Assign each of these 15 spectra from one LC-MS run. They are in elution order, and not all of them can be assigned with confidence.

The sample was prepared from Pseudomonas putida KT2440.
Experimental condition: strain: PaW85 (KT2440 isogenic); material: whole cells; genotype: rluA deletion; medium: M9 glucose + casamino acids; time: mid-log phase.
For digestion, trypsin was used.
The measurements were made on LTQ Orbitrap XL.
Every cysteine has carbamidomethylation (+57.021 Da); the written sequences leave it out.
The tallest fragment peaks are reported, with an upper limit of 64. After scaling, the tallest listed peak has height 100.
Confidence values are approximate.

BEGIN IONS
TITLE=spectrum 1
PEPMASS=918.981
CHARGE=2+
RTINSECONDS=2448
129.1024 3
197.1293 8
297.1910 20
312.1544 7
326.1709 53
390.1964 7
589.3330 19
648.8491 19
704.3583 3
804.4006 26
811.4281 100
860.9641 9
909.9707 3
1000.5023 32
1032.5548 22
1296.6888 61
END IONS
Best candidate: DVPVEPAKPAQDAKQDK isolated at M+1 [99%]
Molecular formula: C79H130N22O28
Explained intensity: 88%
Measured neutral mass: 1835.947 Da (M+1 peak)
Annotation: 129.1024 [y1-18], 197.1293 [int(VP)], 297.1910 [int(PAK)], 312.1544 [b3], 326.1709 [int(PVE)], 390.1964 [y3], 589.3330 [y5], 648.8491 [y12^2+], 704.3583 [y6], 811.4281 [y15^2+], 860.9641 [y16^2+], 909.9707 [precursor-17^2+], 1000.5023 [y9], 1296.6888 [y12]

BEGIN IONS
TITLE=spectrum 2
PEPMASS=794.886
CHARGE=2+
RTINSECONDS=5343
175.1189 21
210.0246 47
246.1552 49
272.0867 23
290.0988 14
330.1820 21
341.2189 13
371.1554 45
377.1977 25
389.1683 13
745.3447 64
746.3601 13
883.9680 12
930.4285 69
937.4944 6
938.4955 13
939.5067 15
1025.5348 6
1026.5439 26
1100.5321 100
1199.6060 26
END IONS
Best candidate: SDSVVGLGQPETEGGR isolated at M+1 [90%]
Molecular formula: C64H106N20O27
Explained intensity: 60%
Measured neutral mass: 1587.757 Da (M+1 peak)
Annotation: 175.1189 [y1], 272.0867 [b3-18], 290.0988 [b3], 371.1554 [b4-18], 389.1683 [b4], 745.3447 [y7], 930.4285 [y9], 1100.5321 [y11], 1199.6060 [y12]

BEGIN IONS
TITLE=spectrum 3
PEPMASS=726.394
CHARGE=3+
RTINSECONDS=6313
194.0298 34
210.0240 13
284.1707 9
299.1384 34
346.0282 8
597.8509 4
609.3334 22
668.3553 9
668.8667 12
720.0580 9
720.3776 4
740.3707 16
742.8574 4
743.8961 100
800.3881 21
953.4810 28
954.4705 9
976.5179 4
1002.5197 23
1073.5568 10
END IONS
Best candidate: RPVGDKLSVNGVNVMPEVHK isolated at M+2 [80%]; RPVGDKLSVN[Deamidated]GVNVMPEVHK isolated at M+1 [5%]
Measured neutral mass: 2176.160 Da (M+2 peak)
Annotation (first sequence): 284.1707 [y2], 609.3334 [y5], 668.8667 [b13^2+], 740.3707 [y6], 953.4810 [y8]

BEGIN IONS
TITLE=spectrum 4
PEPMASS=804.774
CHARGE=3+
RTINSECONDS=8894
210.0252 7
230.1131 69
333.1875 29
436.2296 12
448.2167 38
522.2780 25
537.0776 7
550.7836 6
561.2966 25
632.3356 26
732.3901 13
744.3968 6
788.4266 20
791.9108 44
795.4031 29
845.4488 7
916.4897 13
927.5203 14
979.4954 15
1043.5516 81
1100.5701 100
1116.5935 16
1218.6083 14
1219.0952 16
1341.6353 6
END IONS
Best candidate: EKGVATEIVVVSVGPTTAQEQLR isolated at M+1 [60%]; something unlisted [40%]
Measured neutral mass: 2411.300 Da (M+1 peak)
Annotation: 522.2780 [y9^2+], 550.7836 [y10^2+], 744.3968 [y6], 845.4488 [y7], 927.5203 [b9], 1043.5516 [y9], 1100.5701 [y10]

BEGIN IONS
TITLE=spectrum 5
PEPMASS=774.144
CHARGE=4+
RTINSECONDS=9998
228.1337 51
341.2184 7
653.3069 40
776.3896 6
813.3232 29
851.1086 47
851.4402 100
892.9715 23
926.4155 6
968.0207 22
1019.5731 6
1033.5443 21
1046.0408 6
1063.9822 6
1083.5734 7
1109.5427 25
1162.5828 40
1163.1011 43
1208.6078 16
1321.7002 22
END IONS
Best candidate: GRGPVATILVQDGTLRQGDMVLCGSNYGR isolated at M+3 [60%]; something unlisted [40%]
Measured neutral mass: 3092.547 Da (M+3 peak)
Annotation: 341.2184 [int(LVQ)], 653.3069 [y6], 813.3232 [y7], 926.4155 [y8], 968.0207 [b19^2+], 1033.5443 [b20^2+], 1063.9822 [y19^2+]

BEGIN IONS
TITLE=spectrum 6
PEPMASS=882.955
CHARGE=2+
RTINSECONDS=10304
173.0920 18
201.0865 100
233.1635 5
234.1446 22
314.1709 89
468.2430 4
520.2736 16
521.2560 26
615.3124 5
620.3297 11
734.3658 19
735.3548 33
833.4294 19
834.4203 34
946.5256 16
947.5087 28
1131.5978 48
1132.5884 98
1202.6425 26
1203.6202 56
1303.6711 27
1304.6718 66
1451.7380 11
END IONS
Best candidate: AELFTAGQLVDVTGQ[Deamidated]SK [90%]
Molecular formula: C77H125N19O28
Explained intensity: 77%
Measured neutral mass: 1763.895 Da
Annotation: 173.0920 [a2], 201.0865 [b2], 234.1446 [y2], 314.1709 [b3], 521.2560 [y5], 615.3124 [b6-18], 620.3297 [y6], 735.3548 [y7], 834.4203 [y8], 947.5087 [y9], 1132.5884 [y11], 1203.6202 [y12], 1304.6718 [y13], 1451.7380 [y14]

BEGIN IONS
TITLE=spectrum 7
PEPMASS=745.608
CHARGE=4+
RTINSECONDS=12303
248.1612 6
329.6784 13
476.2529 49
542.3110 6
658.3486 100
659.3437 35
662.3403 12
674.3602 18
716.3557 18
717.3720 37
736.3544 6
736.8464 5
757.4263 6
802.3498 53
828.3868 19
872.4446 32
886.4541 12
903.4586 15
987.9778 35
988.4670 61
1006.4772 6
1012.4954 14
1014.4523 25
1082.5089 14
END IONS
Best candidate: KEGTVNSVGMPDAWANWKGTWEDLASK isolated at M+2 [45%]; KEGTVNSVGMPDAWAN[Deamidated]WKGTWEDLASK isolated at M+1 [10%]; something unlisted [45%]
Measured neutral mass: 2978.403 Da (M+2 peak)
Annotation (first sequence): 662.3403 [y6], 716.3557 [b7], 736.8464 [b14^2+], 872.4446 [b9], 987.9778 [y17^2+], 988.4670 [y9-18], 1006.4772 [y9], 1082.5089 [b11-18]

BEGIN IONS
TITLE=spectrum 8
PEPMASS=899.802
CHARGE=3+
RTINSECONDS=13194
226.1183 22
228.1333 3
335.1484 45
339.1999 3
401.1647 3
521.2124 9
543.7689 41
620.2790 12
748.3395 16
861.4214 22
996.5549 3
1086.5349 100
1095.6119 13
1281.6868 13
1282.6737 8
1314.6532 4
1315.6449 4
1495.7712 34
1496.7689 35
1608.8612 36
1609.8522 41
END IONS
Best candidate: GAVAALVEREVADVDLPQLQVADCR isolated at M+3 [99%]
Molecular formula: C114H192N34O39S
Explained intensity: 98%
Measured neutral mass: 2696.384 Da (M+3 peak)
Annotation: 226.1183 [int(PQ)], 228.1333 [b3], 335.1484 [y2], 339.1999 [int(LPQ)], 401.1647 [int(ADVD)], 521.2124 [y4], 543.7689 [y9^2+], 620.2790 [y5], 748.3395 [y6], 861.4214 [y7], 996.5549 [b10], 1086.5349 [y9], 1095.6119 [b11], 1281.6868 [b13], 1314.6532 [y11], 1495.7712 [b15], 1496.7689 [b15 M+1], 1608.8612 [b16], 1609.8522 [b16 M+1]

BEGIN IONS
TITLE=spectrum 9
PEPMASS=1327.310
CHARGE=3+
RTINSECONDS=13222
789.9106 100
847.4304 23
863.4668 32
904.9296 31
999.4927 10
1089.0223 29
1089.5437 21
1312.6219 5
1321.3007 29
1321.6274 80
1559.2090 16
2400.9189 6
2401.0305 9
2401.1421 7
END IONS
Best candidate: ASASSFGQQVEAISPNLDRPDDDTREITDAVQAFTAR isolated at M+1 [50%]; ASASSFGQQVEAISPN[Deamidated]LDRPDDDTREITDAVQAFTAR [5%]; something unlisted [45%]
Measured neutral mass: 3978.908 Da (M+1 peak)
Annotation (first sequence): 789.9106 [y14^2+], 847.4304 [y15^2+], 863.4668 [y8], 904.9296 [y16^2+], 1089.0223 [y19^2+], 1321.3007 [precursor-17^3+], 1321.6274 [precursor-17^3+ M+1]

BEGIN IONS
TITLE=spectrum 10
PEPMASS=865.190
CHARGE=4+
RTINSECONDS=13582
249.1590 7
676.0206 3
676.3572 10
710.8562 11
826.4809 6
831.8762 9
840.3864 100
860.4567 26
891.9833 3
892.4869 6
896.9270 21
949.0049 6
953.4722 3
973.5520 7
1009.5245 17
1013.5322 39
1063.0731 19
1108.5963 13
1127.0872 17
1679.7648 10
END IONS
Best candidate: YLQADFDKVSIASLLLPSGMNGDEDLNQKFK isolated at M+1 [60%]; something unlisted [40%]
Measured neutral mass: 3456.731 Da (M+1 peak)
Annotation: 249.1590 [a2], 710.8562 [b13-18^2+], 831.8762 [y15-17^2+], 840.3864 [y15^2+], 892.4869 [y7], 896.9270 [y16^2+], 953.4722 [y17^2+], 1679.7648 [y15]

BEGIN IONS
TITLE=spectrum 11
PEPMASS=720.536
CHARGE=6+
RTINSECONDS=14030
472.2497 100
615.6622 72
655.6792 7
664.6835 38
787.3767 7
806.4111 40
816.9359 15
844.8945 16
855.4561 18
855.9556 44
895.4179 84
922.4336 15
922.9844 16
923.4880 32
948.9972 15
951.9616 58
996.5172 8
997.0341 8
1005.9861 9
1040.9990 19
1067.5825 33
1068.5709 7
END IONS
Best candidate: NRHPADGKKPITIFGPDFPFAFDDWLEHPAGLGSIPAER isolated at M+2 [60%]; something unlisted [40%]
Measured neutral mass: 4317.172 Da (M+2 peak)
Annotation: 472.2497 [y4], 615.6622 [b17^3+], 664.6835 [b18^3+], 816.9359 [b15^2+], 895.4179 [y24^3+], 922.9844 [b17^2+], 923.4880 [b17^2+ M+1], 996.5172 [b18^2+], 1040.9990 [y19^2+], 1067.5825 [y11]

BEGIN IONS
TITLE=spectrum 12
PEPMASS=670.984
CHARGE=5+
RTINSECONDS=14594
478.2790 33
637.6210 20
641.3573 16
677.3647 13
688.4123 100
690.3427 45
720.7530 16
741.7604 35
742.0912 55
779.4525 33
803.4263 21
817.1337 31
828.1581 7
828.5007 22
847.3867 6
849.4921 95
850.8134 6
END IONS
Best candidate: MKTTLDLPLLPLRDVVVYPHM[Oxidation]VIPLFVGR isolated at M+2 [70%]; MKSTIELPLLPLRDVVVYPHM[Oxidation]VIPLFVGR isolated at M+2 [20%]
Measured neutral mass: 3349.884 Da (M+2 peak)
Annotation (first sequence): 478.2790 [y4], 641.3573 [y11^2+], 688.4123 [y6], 690.3427 [b6], 741.7604 [y19^3+], 742.0912 [y19^3+ M+1], 779.4525 [y20^3+], 803.4263 [b7], 817.1337 [y21^3+], 849.4921 [y22^3+]

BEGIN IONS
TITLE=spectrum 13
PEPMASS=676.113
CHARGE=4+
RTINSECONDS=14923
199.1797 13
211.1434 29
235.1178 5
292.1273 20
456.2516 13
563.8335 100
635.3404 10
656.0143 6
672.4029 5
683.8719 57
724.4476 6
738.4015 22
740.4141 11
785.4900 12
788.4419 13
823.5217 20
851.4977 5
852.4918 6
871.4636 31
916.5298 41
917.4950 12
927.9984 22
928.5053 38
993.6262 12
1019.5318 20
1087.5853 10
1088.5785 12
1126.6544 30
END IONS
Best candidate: VGPTSLYQLFDLPHISQVHVFFR isolated at M+1 [90%]
Molecular formula: C129H190N32O32
Explained intensity: 37%
Measured neutral mass: 2700.423 Da (M+1 peak)
Annotation: 456.2516 [y11^3+], 635.3404 [y10^2+], 683.8719 [y11^2+], 740.4141 [y12^2+], 871.4636 [y14^2+], 927.9984 [y15^2+], 928.5053 [y15^2+ M+1], 1019.5318 [y8], 1088.5785 [b10-18]

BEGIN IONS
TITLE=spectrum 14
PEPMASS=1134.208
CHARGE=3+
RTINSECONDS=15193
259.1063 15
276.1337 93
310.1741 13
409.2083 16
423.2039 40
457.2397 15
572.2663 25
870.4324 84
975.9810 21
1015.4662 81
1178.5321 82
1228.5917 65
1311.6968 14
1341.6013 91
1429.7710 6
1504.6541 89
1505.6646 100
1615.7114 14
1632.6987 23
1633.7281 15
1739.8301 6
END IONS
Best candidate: FQFAGGDYKLTPDLTLQYYYSNLEDFYK isolated at M+1 [90%]
Molecular formula: C162H223N33O48
Explained intensity: 82%
Measured neutral mass: 3399.602 Da (M+1 peak)
Annotation: 259.1063 [b2-17], 276.1337 [b2], 310.1741 [y2], 423.2039 [b3], 457.2397 [y3], 572.2663 [y4], 1015.4662 [y8], 1178.5321 [y9], 1228.5917 [b11], 1341.6013 [y10], 1504.6541 [y11], 1505.6646 [y11 M+1], 1615.7114 [y12-17], 1632.6987 [y12]

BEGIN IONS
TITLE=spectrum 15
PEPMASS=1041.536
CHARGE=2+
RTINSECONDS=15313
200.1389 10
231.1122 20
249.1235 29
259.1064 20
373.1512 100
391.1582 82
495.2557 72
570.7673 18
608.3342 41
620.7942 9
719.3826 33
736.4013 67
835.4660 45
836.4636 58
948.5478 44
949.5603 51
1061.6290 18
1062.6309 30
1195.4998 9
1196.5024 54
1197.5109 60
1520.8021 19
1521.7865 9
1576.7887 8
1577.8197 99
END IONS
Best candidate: EFNLGDDDLLLVQIGSGFK isolated at M+2 [90%]
Molecular formula: C94H146N22O31
Explained intensity: 64%
Measured neutral mass: 2081.057 Da (M+2 peak)
Annotation: 249.1235 [a2], 259.1064 [b2-18], 373.1512 [b3-18], 391.1582 [b3], 495.2557 [y5], 608.3342 [y6], 719.3826 [y7-17], 736.4013 [y7], 835.4660 [y8], 836.4636 [y16-18^2+], 948.5478 [y9], 1061.6290 [y10], 1062.6309 [y10 M+1]